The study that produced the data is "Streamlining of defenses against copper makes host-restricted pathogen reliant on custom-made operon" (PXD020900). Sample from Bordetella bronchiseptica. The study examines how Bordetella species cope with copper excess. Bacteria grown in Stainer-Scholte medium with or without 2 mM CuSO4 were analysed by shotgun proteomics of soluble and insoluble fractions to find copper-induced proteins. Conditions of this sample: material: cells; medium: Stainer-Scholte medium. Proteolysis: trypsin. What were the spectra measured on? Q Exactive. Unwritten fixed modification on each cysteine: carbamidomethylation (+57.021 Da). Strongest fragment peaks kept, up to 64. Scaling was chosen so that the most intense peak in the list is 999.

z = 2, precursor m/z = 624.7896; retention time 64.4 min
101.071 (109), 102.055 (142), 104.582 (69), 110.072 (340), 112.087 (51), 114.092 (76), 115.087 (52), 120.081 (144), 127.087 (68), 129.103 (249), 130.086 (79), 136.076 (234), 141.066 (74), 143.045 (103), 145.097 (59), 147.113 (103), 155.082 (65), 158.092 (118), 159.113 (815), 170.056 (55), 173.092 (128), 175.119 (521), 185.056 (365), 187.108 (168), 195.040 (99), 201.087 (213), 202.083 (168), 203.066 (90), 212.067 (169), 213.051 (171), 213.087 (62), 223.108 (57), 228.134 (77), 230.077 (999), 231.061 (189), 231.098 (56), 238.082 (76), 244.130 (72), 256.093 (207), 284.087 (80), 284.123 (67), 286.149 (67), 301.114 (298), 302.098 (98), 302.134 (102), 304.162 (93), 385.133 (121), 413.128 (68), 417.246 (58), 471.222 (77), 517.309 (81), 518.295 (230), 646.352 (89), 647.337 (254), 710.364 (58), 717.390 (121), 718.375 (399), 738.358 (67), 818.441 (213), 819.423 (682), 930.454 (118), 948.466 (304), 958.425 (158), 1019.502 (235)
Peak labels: 175.119 (y1), 304.162 (y2), 417.246 (y3), 518.295 (y4), 647.337 (y5), 718.375 (y6), 819.423 (y7), 948.466 (y8), 1019.502 (y9), 230.077 (b2), 301.114 (b3), 158.092 (y1-NH3), 930.454 (y8-H2O), 212.067 (b2-H2O), 213.051 (b2-NH3), 284.087 (b3-NH3), 413.128 (b4-NH3), 202.083 (a2), 145.097 (TA-CO internal), 155.082 (TA-H2O internal), 173.092 (TA internal), 201.087 (AE internal), 213.087 (ET-H2O internal), 231.098 (ET internal), 284.123 (AET-H2O internal), 302.134 (AET internal), 102.055 (Imm-E), 112.087 (Imm-R-NH3)
Shortlist:
1) DNAETAETIQ(+0.98)R, 0.99
Calculated mass: 1247.5630 Da
Mass error: +1.3 ppm
Intensity explained: 54%
Bond coverage: 9 of 10
Measured neutral mass: 1247.565 Da
Residues the ladder does not order: D1-N2